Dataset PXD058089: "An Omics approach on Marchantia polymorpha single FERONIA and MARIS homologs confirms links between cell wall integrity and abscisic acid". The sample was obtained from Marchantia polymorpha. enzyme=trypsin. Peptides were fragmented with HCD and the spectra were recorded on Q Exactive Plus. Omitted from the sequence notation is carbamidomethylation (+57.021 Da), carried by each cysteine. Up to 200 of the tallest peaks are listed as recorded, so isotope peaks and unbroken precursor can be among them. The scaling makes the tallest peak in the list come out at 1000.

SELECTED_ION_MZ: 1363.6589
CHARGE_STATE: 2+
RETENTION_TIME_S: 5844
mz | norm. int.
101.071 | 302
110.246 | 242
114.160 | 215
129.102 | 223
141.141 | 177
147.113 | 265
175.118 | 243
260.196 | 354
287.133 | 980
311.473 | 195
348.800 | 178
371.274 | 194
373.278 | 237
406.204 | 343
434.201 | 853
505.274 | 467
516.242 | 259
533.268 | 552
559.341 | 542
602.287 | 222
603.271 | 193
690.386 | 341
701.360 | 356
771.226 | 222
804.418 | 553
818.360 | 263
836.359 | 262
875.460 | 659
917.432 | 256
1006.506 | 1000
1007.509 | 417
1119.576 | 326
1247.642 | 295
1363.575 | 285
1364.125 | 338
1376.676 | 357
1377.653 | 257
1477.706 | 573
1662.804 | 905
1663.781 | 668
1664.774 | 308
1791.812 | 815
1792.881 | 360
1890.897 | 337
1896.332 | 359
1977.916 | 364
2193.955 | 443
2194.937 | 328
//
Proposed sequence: TGQFVSESVEGQTEQIMANMGEILK [99%]
Modified residues: none
Elemental formula: C115H188N30O42S2
Monoisotopic mass: 2725.2939 Da
Error: +3.4 ppm
Explained intensity: 61%
Cleavages seen: 16 of 24
Protein's organism: Marchantia polymorpha
Ions assigned: 147.11: y1 | 260.20: y2 | 373.28: y3 | 559.34: y5 | 690.39: y6 | 804.42: y7 | 875.46: y8 | 1006.51: y9 | 1119.58: y10 | 1247.64: y11 | 1376.68: y12 | 1662.80: y15 | 1890.90: y17 | 287.13: b3 | 434.20: b4 | 533.27: b5 | 129.10: y1-H2O | 516.24: b5-NH3 | 602.29: b6-H2O | 603.27: b6-NH3 | 818.36: b8-H2O | 917.43: b9-H2O | 406.20: a4 | 505.27: a5 | 101.07: Q immonium | 1007.51: y9 M+1